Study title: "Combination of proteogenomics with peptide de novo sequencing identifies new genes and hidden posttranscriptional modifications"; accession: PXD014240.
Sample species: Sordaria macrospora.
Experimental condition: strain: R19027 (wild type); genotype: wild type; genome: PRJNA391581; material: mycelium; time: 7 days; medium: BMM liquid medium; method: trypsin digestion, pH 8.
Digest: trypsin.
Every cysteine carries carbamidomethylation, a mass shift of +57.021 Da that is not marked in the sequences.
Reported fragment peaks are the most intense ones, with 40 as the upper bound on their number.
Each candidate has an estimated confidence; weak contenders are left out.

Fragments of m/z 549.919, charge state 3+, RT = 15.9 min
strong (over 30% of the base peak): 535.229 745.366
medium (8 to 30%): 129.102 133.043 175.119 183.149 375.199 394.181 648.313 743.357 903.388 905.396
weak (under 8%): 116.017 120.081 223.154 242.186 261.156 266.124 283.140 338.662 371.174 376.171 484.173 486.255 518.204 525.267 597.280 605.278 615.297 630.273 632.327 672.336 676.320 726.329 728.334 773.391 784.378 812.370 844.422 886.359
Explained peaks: imm. C(cam) 133.043 | y1 175.119 | b2 242.186 | internal CPI 371.174 | y3 375.199 | b4 486.255 | y4-NH3 518.204 | y4 535.229 | b5 615.297 | y5 648.313 | b6-NH3 726.329 | y6-NH3 728.334 | b6 743.357 | y6 745.366 | b7-NH3 886.359 | b7 903.388 | y7 905.396
Best hit: LKEDEQCPICAER
Estimated probability: 0.98
Lower-ranked matches: none found
Modifications: only the fixed ones; Elemental formula: C66H110N20O25S2; Theoretical neutral mass: 1646.7392 Da; Matched intensity: 70%; Bond coverage: 9 of 12; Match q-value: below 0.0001; From protein: RING-type domain-containing protein (SMACR_03886, A0A8S8ZMA0); Location: 125-137; Neutral mass: 1646.735 Da; Order taken from the database: L1-K2, E3-D4, A11-E12
Likely also present: HQQPNAQATFTYNK (3+, m/z 549.93): y2 261.156 | b2 266.124 | b3 394.181 | y4 525.267 | b5 605.278 | y5 672.336 | b6 676.320 | y7 844.422